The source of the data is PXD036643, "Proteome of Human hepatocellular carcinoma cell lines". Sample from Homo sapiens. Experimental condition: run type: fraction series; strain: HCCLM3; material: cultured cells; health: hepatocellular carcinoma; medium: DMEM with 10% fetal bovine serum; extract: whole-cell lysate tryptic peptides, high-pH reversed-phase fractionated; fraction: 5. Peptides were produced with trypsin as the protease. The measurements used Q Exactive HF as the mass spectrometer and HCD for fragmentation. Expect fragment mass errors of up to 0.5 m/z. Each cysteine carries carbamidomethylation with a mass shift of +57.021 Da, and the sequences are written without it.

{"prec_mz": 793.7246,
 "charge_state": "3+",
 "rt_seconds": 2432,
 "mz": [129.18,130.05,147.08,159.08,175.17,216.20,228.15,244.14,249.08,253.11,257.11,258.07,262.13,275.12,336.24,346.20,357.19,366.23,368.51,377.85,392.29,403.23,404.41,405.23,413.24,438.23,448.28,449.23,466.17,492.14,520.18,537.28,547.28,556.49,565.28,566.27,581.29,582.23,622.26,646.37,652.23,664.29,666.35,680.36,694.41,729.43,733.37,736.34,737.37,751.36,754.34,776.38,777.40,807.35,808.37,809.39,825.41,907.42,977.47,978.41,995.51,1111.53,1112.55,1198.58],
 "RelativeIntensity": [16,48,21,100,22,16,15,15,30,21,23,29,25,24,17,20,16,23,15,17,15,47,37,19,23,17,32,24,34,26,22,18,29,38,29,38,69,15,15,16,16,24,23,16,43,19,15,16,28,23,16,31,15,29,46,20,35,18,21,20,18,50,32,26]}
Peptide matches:
  QHSSSINAVAWSPSGSHVVSVDK, 0.99
Modified residues: none
Elemental formula: C102H159N31O35
Calculated monoisotopic mass: 2378.1615 Da
Explained intensity: 46%
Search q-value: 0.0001
Protein: Autophagy-related protein 16-1 (ATG16L1, Q676U5)
Measured neutral mass: 2378.152 Da
Order not fixed by the main ion series: H2-N7, V9-A10, P13-S16, S20-V21
Peak labels: y1 (147.08) | y2 (262.13) | y4 (448.28) | y5 (547.28) | y6 (646.37) | y7++ (392.29) | y11 (1111.53) | y11++ (556.49) | y12 (1198.58) | y22+++ (751.36) | b7 (754.34) | b7++ (377.85) | b8 (825.41) | b8++ (413.24) | b10 (995.51) | y1-NH3 (130.05) | y2-H2O (244.14) | b2-NH3 (249.08) | b6-H2O (622.26) | b7-H2O (736.34) | b8-H2O (807.35) | b8-NH3 (808.37) | b9-NH3 (907.42) | b10-H2O (977.47) | immonium W (159.08) | b8-NH3 M+1 (809.39) | y11 M+1 (1112.55)